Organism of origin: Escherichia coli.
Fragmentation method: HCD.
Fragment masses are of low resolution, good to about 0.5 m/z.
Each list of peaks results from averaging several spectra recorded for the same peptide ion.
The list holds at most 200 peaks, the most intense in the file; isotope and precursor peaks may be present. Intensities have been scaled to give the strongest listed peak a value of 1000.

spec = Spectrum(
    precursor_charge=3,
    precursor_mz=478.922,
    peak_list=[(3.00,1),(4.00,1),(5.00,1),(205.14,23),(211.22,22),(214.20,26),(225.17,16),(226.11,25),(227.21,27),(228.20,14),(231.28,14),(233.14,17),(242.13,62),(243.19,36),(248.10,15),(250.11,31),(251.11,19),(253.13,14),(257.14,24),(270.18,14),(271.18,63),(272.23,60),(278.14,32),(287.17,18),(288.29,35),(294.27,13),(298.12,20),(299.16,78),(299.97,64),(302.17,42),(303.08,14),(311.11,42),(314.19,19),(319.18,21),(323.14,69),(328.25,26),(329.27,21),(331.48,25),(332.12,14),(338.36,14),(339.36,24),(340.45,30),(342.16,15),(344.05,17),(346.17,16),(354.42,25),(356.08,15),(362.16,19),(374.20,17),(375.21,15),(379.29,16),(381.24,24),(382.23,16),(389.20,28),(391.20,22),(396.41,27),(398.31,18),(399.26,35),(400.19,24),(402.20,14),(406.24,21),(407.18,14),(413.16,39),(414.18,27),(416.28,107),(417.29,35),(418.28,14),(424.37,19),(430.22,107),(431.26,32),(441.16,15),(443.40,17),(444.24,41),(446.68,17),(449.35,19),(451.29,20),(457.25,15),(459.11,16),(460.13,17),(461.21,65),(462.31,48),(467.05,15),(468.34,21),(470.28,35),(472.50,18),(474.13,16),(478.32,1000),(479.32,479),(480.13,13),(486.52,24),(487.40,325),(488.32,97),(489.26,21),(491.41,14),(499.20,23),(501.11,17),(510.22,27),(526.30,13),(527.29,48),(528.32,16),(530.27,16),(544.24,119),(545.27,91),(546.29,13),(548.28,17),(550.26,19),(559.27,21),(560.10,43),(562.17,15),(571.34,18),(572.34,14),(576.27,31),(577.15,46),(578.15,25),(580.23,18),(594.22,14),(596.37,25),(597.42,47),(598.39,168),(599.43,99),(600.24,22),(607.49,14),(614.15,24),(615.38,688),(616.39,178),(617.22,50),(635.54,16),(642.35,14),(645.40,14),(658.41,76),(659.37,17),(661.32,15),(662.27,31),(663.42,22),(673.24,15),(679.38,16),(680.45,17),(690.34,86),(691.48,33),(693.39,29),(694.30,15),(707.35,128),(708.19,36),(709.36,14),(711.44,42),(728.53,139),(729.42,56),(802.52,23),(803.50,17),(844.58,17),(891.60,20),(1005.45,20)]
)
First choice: MGLQNYLQAQIR
Conf.: 0.99
Competing matches: n/a
PTMs: none
Share of listed intensity explained: 35%
Protein match: Bacterioferritin (bfr, P0ABD3)
Residues: 144-155
Order not fixed by the main ion series: M1-L3, I11-R12
Ion assignments: 615.38 [y5]; 487.40 [y4]; 616.39 [y5 isotope]; 598.39 [y5-17]; 728.53 [y6]; 707.35 [b6]; 544.24 [b5]; 416.28 [y3]; 430.22 [b4]; 488.32 [y4 isotope]; 690.34 [b6-17]; 271.18 [y2-17]; 729.42 [y6 isotope]; 302.17 [b3]; 708.19 [b6 isotope]; 288.29 [y2]; 417.29 [y3 isotope]; 691.48 [b6-17 isotope]; 431.26 [b4 isotope]; 891.60 [y7]